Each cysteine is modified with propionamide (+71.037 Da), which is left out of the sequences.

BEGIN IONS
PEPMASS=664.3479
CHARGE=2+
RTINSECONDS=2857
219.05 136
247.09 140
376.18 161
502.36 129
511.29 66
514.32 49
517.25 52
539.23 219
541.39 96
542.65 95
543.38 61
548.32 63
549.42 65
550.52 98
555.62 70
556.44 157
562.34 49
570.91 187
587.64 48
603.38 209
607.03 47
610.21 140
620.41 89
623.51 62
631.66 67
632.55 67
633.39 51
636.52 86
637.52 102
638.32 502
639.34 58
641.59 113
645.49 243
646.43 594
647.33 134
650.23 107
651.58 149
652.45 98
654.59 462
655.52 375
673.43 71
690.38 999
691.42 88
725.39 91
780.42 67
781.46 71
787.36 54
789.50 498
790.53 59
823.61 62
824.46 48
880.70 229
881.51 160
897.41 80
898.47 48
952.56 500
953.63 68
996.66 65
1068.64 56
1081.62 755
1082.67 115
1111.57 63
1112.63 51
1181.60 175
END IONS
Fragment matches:
* 502.36 = y(4)
* 603.38 = y(5)
* 690.38 = y(6)
* 789.50 = y(7)
* 952.56 = y(8)
* 1081.62 = y(9)
* 541.39 = y(9)++
* 247.09 = b(2)
* 376.18 = b(3)
* 539.23 = b(4)
* 638.32 = b(5)
* 725.39 = b(6)
* 1068.64 = b(9)
* 1181.60 = b(10)
* 673.43 = y(6)-NH3
* 620.41 = b(5)-H2O
* 219.05 = a(2)
* 511.29 = a(4)
* 639.34 = b(5) isotope
* 691.42 = y(6) isotope
* 790.53 = y(7) isotope
* 953.63 = y(8) isotope
* 1082.67 = y(9) isotope
ID: FVEYVSTNQLK
Confidence: 0.99
Elemental formula: C61H94N14O19
Calculated mass: 1326.6820 Da
Precursor error: -0.5 ppm
Matched intensity: 52%
Bonds covered: 8 of 10
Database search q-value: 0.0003
Protein match: Nuclease SbcCD subunit C (sbcC, Q18AP3)
Organism: Clostridioides difficile

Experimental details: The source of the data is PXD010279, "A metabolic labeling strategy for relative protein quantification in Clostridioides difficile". Source organism: Clostridioides difficile 630. Sample details: strain: 630Δerm; material: cells; extract: cytosolic protein fraction; medium: brain heart infusion (BHI) complex medium; time: late exponential phase; internal standard: 15N-labelled cells grown on 15N-CDCM. Enzymatic digestion was performed using trypsin. Setup: LTQ Orbitrap Velos, CID. Fragments were measured at unit resolution, so match them within 0.5 m/z.